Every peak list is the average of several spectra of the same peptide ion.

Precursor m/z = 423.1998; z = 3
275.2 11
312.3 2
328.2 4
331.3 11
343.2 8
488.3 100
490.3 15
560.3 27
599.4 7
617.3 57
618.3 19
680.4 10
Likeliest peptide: RAMEYGAENAR 90%
Formula: C51H82N18O18S; Share of listed intensity explained: 84%; Cleavages seen: 3 of 10; Protein: Argininosuccinate synthase (argG, P0A6E4); Position in protein: 59-69; Protein's organism: Escherichia coli
Explained peaks:
b4: 488.3
y6: 617.3
y5: 560.3
y6 iso1: 618.3
a3: 331.3
y3-NH3: 343.2
y6-H2O: 599.4

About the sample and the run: This one is from Escherichia coli. These are HCD spectra. Fragment m/z values are accurate only to about 0.5.